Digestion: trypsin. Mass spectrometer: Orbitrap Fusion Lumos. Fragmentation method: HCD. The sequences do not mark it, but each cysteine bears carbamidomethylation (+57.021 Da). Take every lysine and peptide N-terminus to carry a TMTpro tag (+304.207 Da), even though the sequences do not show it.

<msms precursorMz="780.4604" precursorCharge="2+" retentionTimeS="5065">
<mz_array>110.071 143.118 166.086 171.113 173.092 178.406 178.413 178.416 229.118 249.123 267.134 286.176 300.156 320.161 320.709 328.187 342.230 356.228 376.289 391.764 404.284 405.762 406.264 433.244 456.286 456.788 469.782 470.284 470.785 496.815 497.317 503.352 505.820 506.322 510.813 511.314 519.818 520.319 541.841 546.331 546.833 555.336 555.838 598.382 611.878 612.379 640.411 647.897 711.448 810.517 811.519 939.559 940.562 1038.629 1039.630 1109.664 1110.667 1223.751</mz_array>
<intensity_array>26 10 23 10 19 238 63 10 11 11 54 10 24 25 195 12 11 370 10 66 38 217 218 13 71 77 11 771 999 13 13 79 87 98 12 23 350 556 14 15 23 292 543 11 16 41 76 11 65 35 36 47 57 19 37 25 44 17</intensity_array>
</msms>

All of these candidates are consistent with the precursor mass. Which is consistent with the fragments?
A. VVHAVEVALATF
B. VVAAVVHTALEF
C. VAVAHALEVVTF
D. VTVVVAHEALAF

Candidate A. Matched b and y ions by option: 14 for A, 3 for B, 3 for C and 3 for D.

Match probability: 99%
Peak annotations: imm(H) (110.071), y1+ (166.086), y2-H2O+ (249.123), y2+ (267.134), internal LAT (286.176), internal AVE (300.156), y3-H2O+ (320.161), internal VEV (328.187), a1+ (376.289), b1+ (404.284), y4-H2O+ (433.244), b6++ (470.284), b2+ (503.352), b7-H2O++ (510.813), b7++ (519.818), b8-H2O++ (546.331), b8++ (555.336), b9++ (611.878), b3+ (640.411), b4+ (711.448), b5+ (810.517), b5+ iso1 (811.519), b6+ (939.559), b7+ (1038.629), b8+ (1109.664)